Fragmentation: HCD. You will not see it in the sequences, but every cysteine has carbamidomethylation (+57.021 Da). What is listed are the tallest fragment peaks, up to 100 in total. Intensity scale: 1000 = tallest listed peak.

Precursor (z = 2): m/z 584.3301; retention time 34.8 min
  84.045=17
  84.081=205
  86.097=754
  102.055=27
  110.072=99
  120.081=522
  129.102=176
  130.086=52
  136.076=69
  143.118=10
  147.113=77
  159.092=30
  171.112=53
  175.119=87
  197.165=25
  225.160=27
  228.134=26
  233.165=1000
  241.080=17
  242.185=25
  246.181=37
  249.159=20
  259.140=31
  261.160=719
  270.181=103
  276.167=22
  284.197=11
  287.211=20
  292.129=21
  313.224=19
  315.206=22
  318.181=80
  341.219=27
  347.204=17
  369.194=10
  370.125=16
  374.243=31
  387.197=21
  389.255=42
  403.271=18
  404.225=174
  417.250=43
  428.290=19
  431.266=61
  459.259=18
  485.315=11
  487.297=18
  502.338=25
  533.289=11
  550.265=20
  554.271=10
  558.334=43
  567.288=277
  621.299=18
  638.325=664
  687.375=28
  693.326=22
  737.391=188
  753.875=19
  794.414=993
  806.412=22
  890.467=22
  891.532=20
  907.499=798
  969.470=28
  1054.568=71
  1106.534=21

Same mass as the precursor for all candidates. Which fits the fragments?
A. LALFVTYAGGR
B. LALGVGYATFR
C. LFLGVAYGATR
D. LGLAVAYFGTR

(C)
Matched fragment ions of the b and y series: 2 for A, 2 for B, 13 for C and 5 for D.

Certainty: 99%
Peak annotations: {"233.165": "a2", "794.414": "y8", "907.499": "y9", "86.097": "L/I immonium", "261.160": "b2", "638.325": "y6", "120.081": "F immonium", "567.288": "y5", "737.391": "y7", "404.225": "y4", "270.181": "int. LGV", "175.119": "y1", "318.181": "int. FLG", "1054.568": "y10", "136.076": "Y immonium", "431.266": "b4", "171.112": "int. LG", "417.250": "int. FLGV", "259.140": "y2-NH3", "374.243": "b3", "341.219": "int. LGVA", "228.134": "int. GVA", "276.167": "y2", "890.467": "y9-NH3", "387.197": "y4-NH3", "292.129": "int. AYG", "550.265": "y5-NH3", "403.271": "a4", "621.299": "y6-NH3", "347.204": "y3", "143.118": "int. LG-CO"}
Likely interfering peptide: KLTWLHYLCTGEVK, charge 3, m/z 583.31; its peaks: y1 147.113, b2 242.185, y2 246.181, y5 533.289, y6 693.326, y7 806.412, y8 969.470, y9 1106.534